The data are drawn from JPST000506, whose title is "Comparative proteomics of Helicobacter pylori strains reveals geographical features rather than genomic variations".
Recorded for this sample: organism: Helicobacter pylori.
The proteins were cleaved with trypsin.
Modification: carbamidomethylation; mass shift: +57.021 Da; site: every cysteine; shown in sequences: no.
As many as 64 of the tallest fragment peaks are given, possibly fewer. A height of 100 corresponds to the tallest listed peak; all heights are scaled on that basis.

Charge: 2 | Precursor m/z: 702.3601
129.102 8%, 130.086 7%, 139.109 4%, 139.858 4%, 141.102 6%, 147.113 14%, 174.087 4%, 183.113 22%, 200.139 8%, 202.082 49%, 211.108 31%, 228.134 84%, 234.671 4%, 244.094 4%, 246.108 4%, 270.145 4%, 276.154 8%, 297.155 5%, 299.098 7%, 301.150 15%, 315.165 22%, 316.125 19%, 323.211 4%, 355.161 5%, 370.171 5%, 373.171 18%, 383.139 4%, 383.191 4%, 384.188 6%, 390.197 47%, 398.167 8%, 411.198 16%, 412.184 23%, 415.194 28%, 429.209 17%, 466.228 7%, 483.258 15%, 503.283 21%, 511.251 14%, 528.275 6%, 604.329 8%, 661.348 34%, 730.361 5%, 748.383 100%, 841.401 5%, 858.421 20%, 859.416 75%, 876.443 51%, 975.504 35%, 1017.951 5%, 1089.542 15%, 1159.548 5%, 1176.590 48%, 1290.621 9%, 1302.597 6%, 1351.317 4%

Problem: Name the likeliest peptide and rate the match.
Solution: INSNVQSGTINEK (prob. 99%)

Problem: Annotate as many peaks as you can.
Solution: 129.102 (y1-18) | 130.086 (y1-17) | 147.113 (y1) | 174.087 (internal NS-28) | 200.139 (a2) | 202.082 (internal NS) | 211.108 (b2-17) | 228.134 (b2) | 244.094 (internal NE) | 246.108 (internal SGT) | 276.154 (y2) | 297.155 (b3-18) | 301.150 (internal SNV) | 315.165 (b3) | 316.125 (internal NSN) | 373.171 (y3-17) | 390.197 (y3) | 411.198 (b4-18) | 412.184 (b4-17) | 415.194 (internal NSNV) | 429.209 (b4) | 503.283 (y4) | 511.251 (b5-17) | 528.275 (b5) | 604.329 (y5) | 661.348 (y6) | 730.361 (y7-18) | 748.383 (y7) | 858.421 (y8-18) | 859.416 (y8-17) | 876.443 (y8) | 975.504 (y9) | 1089.542 (y10) | 1159.548 (y11-17) | 1176.590 (y11) | 1290.621 (y12)

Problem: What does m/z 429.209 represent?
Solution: m/z 429.209 corresponds to b4, i.e. the first 4 residues (INSN), charge 1+.

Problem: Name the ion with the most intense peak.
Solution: At m/z 748.383: y7, corresponding to the last 7 residues (SGTINEK), charge 1+.

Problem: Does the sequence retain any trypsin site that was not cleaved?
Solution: No site was missed.

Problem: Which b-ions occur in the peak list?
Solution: b2, b3, b4 and b5.